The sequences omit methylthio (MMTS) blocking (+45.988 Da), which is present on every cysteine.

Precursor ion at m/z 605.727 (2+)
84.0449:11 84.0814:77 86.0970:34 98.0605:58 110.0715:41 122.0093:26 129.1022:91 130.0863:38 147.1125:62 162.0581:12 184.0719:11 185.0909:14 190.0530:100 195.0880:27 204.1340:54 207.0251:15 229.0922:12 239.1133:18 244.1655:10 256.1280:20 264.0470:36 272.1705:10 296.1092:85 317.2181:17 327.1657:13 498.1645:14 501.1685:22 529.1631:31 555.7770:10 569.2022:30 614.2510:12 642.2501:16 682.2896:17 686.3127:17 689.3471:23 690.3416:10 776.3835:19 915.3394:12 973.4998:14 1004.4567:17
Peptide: CGGAGHIASDCK
Estimated probability: 99%
Modified residues: only the fixed ones
Monoisotopic mass: 1209.4399 Da
Explained intensity: 57%
Cleavages seen: 7 of 11
Order not fixed by the main ion series: C1-G2, A4-H6, S9-D10
Explained peaks:
- y1, 147.1125
- y2, 296.1092
- y4, 498.1645
- y5, 569.2022
- y6, 682.2896
- b2, 207.0251
- b3, 264.0470
- b6, 529.1631
- b7, 642.2501
- b10, 915.3394
- y1-H2O, 129.1022
- y1-NH3, 130.0863
- a1, 122.0093
- a6, 501.1685
- a7, 614.2510
- imm. K-NH3, 84.0814
- imm. L/I, 86.0970
- imm. H, 110.0715

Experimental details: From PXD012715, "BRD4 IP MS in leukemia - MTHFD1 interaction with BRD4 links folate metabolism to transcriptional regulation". This one is from Homo sapiens. Peptides were produced with trypsin as the protease. MS2 spectra: HCD, acquired on Q Exactive.